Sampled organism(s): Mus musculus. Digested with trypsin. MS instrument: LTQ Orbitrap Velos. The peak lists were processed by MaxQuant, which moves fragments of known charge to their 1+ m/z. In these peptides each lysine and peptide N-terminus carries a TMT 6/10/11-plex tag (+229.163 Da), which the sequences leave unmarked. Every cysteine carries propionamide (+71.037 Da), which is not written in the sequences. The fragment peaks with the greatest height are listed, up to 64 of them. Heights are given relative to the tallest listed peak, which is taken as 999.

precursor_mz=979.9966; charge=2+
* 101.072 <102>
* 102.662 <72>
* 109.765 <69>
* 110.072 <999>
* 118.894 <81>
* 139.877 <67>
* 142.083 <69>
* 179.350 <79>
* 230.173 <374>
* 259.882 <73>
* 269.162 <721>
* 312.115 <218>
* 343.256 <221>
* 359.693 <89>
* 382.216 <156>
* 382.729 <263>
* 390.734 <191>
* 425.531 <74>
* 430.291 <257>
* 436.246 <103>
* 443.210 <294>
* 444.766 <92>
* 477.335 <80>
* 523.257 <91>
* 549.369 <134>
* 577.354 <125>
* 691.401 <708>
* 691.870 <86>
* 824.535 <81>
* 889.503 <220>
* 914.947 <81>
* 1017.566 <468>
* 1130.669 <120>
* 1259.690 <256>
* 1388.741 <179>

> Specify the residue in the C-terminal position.
Leucine or isoleucine, L/I.

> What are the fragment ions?
269.162 y2; 443.210 y3; 343.256 b1; 430.291 b2; 577.354 b3; 691.401 b4; 889.503 b6; 1017.566 b7; 1259.690 b9; 1388.741 b10; 549.369 a3; 312.115 internal-CH; 101.072 imm(Q); 110.072 imm(H); 230.173 intact tag

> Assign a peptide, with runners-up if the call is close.
LSFNPTQLEEQCHI
Assignment confidence: 0.99
Runners-up: none found

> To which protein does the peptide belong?
Beta-lactoglobulin (LGB, P02754, Bos taurus), residues 165 to 178.

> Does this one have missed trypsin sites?
No missed sites.